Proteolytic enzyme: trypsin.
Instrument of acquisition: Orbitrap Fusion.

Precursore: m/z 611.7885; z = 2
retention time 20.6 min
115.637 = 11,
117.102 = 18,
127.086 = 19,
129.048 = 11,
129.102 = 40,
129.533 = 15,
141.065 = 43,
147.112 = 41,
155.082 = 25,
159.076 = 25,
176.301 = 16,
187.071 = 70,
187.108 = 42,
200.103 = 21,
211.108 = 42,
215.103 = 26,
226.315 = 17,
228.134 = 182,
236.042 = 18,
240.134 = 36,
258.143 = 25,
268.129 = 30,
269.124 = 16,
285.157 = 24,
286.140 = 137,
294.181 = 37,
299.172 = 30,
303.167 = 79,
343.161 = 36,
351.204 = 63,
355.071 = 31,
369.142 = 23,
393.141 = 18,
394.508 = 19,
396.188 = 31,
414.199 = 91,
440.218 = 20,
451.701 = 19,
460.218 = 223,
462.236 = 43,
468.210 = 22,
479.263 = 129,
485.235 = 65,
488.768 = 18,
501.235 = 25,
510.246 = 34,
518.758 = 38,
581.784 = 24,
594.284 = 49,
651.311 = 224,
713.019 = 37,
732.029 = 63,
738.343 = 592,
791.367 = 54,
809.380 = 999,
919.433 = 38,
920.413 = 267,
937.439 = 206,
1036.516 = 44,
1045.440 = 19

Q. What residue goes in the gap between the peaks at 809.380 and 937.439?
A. The residue mass of glutamine (Q) is 128.059, which matches the gap of 128.059.

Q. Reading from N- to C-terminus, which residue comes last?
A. K, lysine.

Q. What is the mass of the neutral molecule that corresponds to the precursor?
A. It is 1221.562 Da, since (m/z − 1.00728) × 2 gives that value.

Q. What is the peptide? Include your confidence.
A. ADVQASGDQGFK - very high, 99%

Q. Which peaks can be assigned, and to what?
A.
y8	809.380
y7	738.343
y9-NH3	920.413
y6	651.311
y9-H2O^2+	460.218
y9	937.439
internal VQ	228.134
b3	286.140
y4	479.263
b4	414.199
b2	187.071
b5	485.235
y3	351.204
y8-H2O	791.367
y5	594.284
y10	1036.516
y4-NH3	462.236
internal DV-CO	187.108
y1	147.112
y1-H2O	129.102
y9-H2O	919.433
y10^2+	518.758
y2	294.181
internal DVQ	343.161
y10-NH3^2+	510.246
b4-H2O	396.188
internal VQA	299.172
b3-H2O	268.129
internal DV	215.103
a3	258.143
a2	159.076
b5-NH3	468.210
internal QA	200.103

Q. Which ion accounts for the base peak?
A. The ion at m/z 809.380 is y8, corresponding to the last 8 residues (ASGDQGFK), charge 1+.